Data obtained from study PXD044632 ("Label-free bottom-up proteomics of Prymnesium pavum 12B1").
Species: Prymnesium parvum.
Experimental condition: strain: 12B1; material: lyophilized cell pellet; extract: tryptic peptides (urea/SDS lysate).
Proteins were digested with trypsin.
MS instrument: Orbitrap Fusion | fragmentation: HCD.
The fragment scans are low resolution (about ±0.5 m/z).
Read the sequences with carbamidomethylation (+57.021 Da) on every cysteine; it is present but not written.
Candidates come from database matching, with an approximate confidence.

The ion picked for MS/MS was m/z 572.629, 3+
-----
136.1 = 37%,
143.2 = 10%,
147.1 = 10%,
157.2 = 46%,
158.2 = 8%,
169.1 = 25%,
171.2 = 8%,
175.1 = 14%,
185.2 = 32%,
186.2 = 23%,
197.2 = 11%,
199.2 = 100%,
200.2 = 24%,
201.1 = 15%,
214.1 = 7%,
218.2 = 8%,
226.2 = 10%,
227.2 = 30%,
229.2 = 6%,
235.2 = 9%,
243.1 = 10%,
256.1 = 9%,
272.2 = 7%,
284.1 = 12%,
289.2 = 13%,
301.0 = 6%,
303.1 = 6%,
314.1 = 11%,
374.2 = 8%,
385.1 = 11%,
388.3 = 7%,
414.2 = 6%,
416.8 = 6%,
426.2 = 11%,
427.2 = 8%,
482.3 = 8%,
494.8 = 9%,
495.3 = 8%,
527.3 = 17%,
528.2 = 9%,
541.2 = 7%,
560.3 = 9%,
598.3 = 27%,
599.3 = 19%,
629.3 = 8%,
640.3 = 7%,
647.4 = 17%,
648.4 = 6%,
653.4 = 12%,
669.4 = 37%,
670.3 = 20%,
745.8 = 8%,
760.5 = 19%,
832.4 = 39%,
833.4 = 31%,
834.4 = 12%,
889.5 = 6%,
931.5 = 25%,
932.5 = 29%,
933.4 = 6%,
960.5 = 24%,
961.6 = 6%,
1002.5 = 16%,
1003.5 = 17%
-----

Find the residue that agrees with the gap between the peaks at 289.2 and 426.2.
The spacing comes out at 137.0. That corresponds to histidine (H), residue mass 137.1.

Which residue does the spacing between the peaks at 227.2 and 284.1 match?
They sit 56.9 apart, and that matches glycine (G) (residue mass 57.0).

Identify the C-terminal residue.
Arginine [R].

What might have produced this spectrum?
LLGQGSSAAVYAATHNR
How sure: confident, 99%
Next best: none found

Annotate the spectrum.
199.2 a2; 157.2 y1-H2O; 832.4 y7; 136.1 Y immonium; 669.4 y6; 227.2 b2; 598.3 y5; 931.5 y8; 670.3 y6 isotope; 527.3 y4; 1002.5 y9; 175.1 y1; 289.2 y2; 284.1 b3; 426.2 y3; 560.3 b12++; 745.8 y15++; 272.2 y2-NH3